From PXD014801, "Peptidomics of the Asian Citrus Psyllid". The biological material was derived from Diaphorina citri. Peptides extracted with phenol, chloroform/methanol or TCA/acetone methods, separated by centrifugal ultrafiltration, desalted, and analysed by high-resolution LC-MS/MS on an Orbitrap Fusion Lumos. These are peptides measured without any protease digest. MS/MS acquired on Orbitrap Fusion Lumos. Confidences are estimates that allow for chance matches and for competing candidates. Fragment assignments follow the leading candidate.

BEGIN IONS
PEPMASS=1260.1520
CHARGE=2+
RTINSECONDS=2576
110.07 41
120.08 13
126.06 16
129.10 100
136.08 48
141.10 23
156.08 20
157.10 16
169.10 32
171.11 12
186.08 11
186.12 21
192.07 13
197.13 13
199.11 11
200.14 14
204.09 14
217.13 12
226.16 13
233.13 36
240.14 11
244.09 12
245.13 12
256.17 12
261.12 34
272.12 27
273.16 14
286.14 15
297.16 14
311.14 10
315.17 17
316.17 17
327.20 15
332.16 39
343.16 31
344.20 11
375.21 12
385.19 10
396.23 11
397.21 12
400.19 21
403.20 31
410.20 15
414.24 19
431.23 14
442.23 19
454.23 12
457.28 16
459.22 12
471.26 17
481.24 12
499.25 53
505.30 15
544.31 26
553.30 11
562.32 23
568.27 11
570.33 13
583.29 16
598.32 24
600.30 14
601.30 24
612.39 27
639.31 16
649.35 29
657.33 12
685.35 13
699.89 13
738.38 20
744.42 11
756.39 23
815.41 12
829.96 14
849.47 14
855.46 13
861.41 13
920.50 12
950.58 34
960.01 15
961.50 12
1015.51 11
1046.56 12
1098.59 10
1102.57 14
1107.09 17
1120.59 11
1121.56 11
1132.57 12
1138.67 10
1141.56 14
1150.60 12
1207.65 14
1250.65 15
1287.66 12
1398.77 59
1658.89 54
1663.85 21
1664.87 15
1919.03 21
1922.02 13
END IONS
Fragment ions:
* 612.39 = y6
* 950.58 = y9 +PIQ
* 1138.67 = y11 +ST
* 1398.77 = y13 +PY
* 699.89 = y13++
* 1658.89 = y15 +PY
* 829.96 = y15++
* 1919.03 = y17 +PY
* 960.01 = y17++
* 1102.57 = y20++ +SPT
* 169.10 = b2 +AP
* 316.17 = b3 +F
* 403.20 = b4 +S
* 601.30 = b6 +PT
* 861.41 = b8 +PY
* 385.19 = b4-H2O
* 583.29 = b6-H2O
* 141.10 = a2
* 375.21 = a4
* 286.14 = SPT internal
* 332.16 = PFS internal
* 459.22 = PTPY internal
* 120.08 = Imm-F
* 136.08 = Imm-Y
Potential peptides: {"APFSPTPYPYPYSTPIQPVVRAA": "90%"}
Molecular formula: C121H175N27O32 | Calculated monoisotopic mass: 2518.2896 Da | Mass error: -0.1 ppm | Taxon: Diaphorina citri | Neutral mass: 2518.289 Da | Order not fixed by the main ion series: A1-P2, P5-T6, P7-Y8, P9-Y10, P11-Y12, S13-T14, P15-Q17, P18-A23